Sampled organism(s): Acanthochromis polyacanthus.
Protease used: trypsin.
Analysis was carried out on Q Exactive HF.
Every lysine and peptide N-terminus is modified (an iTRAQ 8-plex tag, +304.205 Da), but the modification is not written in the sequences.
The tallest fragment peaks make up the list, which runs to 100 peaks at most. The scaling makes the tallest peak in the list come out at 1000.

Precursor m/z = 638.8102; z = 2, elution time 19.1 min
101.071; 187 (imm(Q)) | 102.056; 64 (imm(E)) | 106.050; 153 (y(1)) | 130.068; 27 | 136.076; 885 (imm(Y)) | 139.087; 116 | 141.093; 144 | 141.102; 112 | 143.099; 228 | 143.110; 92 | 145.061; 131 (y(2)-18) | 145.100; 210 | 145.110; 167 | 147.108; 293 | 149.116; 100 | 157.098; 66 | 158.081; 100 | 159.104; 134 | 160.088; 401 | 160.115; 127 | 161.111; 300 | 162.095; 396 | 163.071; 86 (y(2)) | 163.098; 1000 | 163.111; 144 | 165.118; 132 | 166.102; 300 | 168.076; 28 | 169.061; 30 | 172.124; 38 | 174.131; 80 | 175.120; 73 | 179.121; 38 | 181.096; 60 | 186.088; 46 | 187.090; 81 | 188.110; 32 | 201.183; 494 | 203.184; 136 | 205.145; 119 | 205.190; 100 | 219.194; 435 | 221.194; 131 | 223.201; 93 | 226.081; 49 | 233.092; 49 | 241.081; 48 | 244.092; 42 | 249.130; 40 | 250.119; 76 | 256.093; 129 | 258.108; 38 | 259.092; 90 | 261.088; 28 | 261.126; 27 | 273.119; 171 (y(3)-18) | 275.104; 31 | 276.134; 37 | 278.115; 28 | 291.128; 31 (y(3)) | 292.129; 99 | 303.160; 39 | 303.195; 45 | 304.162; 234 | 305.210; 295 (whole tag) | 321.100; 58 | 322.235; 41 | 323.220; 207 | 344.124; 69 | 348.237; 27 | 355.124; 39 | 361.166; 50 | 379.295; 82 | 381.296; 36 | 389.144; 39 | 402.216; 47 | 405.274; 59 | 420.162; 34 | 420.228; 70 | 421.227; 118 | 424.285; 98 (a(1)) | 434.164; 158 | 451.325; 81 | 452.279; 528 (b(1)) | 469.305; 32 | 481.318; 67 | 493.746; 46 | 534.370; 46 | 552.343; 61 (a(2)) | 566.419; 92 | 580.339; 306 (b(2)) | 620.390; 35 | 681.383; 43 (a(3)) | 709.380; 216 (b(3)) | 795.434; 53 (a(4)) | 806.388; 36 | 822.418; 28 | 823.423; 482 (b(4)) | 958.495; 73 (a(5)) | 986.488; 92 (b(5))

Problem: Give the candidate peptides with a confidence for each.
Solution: FQENYQGS
Assignment confidence: 99%

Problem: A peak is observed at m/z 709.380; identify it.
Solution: The ion b(3) gives the peak at m/z 709.380; it corresponds to the first 3 residues (FQE), charge 1+.

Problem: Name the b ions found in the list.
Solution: b1, b2, b3, b4 and b5.

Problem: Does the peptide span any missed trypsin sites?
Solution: Missed sites: 0.